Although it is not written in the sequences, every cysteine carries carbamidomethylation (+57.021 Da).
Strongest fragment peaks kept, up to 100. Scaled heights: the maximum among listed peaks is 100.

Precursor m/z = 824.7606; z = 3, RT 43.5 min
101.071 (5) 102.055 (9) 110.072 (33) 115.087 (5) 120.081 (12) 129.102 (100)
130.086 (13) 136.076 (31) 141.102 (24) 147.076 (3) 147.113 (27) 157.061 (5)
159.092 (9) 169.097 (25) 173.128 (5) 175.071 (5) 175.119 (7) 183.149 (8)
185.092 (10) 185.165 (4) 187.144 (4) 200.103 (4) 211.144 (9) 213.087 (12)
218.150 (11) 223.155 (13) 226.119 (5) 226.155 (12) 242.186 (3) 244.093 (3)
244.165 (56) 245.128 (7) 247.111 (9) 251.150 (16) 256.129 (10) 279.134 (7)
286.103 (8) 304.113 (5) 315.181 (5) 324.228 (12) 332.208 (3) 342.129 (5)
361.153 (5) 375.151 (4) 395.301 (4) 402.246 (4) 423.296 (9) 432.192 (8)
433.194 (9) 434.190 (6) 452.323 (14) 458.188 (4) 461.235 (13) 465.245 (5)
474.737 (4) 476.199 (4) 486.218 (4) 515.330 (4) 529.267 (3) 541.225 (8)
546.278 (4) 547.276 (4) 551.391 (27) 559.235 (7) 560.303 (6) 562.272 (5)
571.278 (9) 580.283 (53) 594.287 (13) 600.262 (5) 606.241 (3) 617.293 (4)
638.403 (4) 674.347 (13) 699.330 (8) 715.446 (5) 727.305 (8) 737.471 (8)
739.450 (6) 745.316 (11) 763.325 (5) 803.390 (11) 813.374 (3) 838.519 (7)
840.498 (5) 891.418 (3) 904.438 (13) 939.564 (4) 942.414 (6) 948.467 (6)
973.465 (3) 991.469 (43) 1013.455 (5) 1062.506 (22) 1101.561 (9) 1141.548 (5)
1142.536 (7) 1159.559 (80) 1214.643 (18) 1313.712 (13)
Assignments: 147.11 [y1], 218.15 [y2], 461.24 [y4], 560.30 [y5], 674.35 [y6], 803.39 [y7], 904.44 [y8], 991.47 [y9], 1062.51 [y10], 1159.56 [y11], 580.28 [y11 2+], 175.07 [b2], 304.11 [b3], 375.15 [b4], 476.20 [b5], 763.33 [b7], 891.42 [b8], 1101.56 [b10], 1214.64 [b11], 1313.71 [b12], 129.10 [y1-H2O], 130.09 [y1-NH3], 973.47 [y9-H2O], 1141.55 [y11-H2O], 1142.54 [y11-NH3], 571.28 [y11-H2O 2+], 157.06 [b2-H2O], 286.10 [b3-H2O], 458.19 [b5-H2O], 559.24 [b6-H2O], 745.32 [b7-H2O], 948.47 [b18-NH3 2+], 147.08 [a2], 256.13 [int. PAS], 324.23 [int. PLL], 423.30 [int. PLLV], 452.32 [int. KPLL], 486.22 [int. PASTE], 600.26 [int. PASTEN], 102.06 [immonium E], 159.09 [immonium W]
Interpretation: SSEATTWKPLLVPASTENVNEAK (confidence 99%)
Modified residues: none; Elemental formula: C108H174N28O38; Theoretical neutral mass: 2471.2544 Da; Explained intensity: 53%; Bond coverage: 18 of 22; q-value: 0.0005; Protein: Inter-alpha-trypsin inhibitor heavy chain H4 (ITIH4, Q3T052); Position in protein: 317-339; Species: Bos taurus; Observed mass: 2471.260 Da; Termini: one end was not made by the enzyme

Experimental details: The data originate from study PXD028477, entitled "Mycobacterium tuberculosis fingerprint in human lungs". Species in the dataset: Homo sapiens and Mycobacterium tuberculosis H37Rv. Proof-of-concept study testing whether pulmonary tuberculosis can be diagnosed from exhaled breath condensate (EBC) by detecting Mycobacterium tuberculosis lipids, lipoarabinomannan and proteins. Label-free proteomics compared individual EBCs from smear-positive adult TB patients and culture- or smear-positive children with healthy adults, healthy children and adults with bacterial pneumonia, and followed some children during anti-TB treatment. The sample: material: exhaled breath condensate; extract: total protein, trypsin digest. Cleaved with trypsin. Instrument for these spectra: Q Exactive HF-X.